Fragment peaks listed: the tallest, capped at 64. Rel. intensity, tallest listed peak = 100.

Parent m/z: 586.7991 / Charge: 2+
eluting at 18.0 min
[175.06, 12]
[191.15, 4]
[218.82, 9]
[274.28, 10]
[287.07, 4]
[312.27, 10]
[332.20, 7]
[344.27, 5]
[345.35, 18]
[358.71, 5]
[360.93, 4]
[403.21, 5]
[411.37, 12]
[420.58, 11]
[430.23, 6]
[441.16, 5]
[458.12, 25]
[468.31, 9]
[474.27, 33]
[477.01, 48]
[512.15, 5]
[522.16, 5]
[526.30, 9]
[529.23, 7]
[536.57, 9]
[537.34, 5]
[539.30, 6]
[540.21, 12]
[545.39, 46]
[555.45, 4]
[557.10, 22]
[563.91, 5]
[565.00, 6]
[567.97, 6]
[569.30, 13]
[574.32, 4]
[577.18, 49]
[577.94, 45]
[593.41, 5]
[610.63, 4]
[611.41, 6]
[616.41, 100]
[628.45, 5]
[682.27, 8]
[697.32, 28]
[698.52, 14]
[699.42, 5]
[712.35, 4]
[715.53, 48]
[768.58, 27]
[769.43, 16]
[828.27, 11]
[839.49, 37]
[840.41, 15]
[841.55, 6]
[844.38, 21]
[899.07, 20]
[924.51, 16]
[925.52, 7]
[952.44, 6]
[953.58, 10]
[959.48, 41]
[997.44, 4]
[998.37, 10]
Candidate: VNDEVAAEAVR (confidence 99%)
Backbone bonds with an ion: 9 of 10
Protein match: D-lactate dehydrogenase (ldhA, A0A136WBX3)
Location: 52-62
Species: Anaerotignum neopropionicum
Observed mass: 1171.584 Da
Cleavage: one end was not made by the enzyme
Residues the ladder does not order: V1-N2
Fragment ions:
y1	175.06
y2	274.28
y3	345.35
y4	474.27
y5	545.39
y6	616.41
y7	715.53
y8	844.38
y9	959.48
b4	458.12
b5	557.10
b6	628.45
b8	828.27
b10	998.37
y7-H2O	697.32
b3-NH3	312.27
b4-NH3	441.16
b5-H2O	539.30
b5-NH3	540.21
b7-NH3	682.27
a4	430.23
a5	529.23

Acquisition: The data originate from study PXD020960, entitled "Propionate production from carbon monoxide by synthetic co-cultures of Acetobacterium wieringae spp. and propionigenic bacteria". Species listed for the study: Acetobacterium wieringae and Anaerotignum neopropionicum DSM 3847. Recorded for this sample: strain: Acetobacterium wieringae strain JM + Anaerotignum neopropionicum DSM 3847; material: cell pellet; treatment: carbon monoxide with 20 mM acetate; medium: basal medium with 1 mM formate, 0.1 g/L yeast extract, 20 mM acetate, CO/N2/CO2 (50:30:20) headspace; time: day 15; extract: SDS lysate, in-gel trypsin digest; fraction: gel slice 2. The enzyme used for digestion was trypsin. The fragmentation method was CID, and the measurements were made on LTQ Orbitrap. Fragment m/z values are accurate only to about 0.5.